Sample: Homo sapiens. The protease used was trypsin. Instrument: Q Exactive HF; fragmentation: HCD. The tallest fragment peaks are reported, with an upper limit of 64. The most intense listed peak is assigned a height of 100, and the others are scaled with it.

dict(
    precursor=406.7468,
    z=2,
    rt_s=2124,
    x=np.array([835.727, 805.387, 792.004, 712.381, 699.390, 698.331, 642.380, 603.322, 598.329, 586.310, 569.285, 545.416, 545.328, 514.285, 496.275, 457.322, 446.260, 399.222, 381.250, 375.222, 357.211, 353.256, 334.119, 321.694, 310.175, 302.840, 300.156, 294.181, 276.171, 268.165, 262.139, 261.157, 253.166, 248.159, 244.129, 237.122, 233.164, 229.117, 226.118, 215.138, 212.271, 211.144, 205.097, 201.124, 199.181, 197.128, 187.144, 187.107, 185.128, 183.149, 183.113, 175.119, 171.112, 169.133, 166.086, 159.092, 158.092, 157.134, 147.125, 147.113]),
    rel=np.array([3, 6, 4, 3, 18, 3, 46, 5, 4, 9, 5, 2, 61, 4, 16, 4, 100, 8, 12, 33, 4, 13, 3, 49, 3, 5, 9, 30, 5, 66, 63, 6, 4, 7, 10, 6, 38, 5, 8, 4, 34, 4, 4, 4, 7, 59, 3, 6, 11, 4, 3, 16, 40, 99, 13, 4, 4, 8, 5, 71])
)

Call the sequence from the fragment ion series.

In neutral form, the 2+ precursor at m/z 406.7468 has a mass of 811.479 Da.

The y ladder begins at 19.018 (water plus a proton) and is read from the C-terminus:
y1 147.113: +128.095 = K
y2 262.139: +115.026 = D
y3 375.222: +113.083 = L/I
y4 446.260: +71.038 = A
y5 545.328: +99.068 = V
y6 642.380: +97.052 = P
The gap from the last y ion to the whole peptide (MH+) is 170.11, which corresponds to a gap that fits A + V, or G + L/I (order open)

b ladder (N-terminus first), start = proton (1.007):
b2 171.112: +170.105 = a gap that fits A + V, or G + L/I (order open)
b3 268.165: +97.053 = P

Sequence with mass gaps: {170.105}PVALDK. Each L may be isoleucine.

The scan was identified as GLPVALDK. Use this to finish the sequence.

GL weighs 170.106, for the gap of 170.105.
Its calculated mass is 811.480 Da, and the precursor gives 811.479.

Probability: 99%
Annotated peaks:
m/z 147.113: y1
m/z 157.134: internal-AL-CO
m/z 169.133: internal-PV-CO
m/z 171.112: b2
m/z 183.149: internal-LP-CO
m/z 185.128: internal-AL
m/z 197.128: internal-PV
m/z 201.124: internal-LD-CO
m/z 211.144: internal-LP
m/z 229.117: internal-LD
m/z 244.129: y2-H2O
m/z 262.139: y2
m/z 268.165: b3
m/z 300.156: internal-ALD
m/z 321.694: y6++
m/z 357.211: y3-H2O
m/z 375.222: y3
m/z 381.250: internal-LPVA
m/z 399.222: internal-VALD
m/z 446.260: y4
m/z 496.275: internal-PVALD
m/z 545.328: y5
m/z 642.380: y6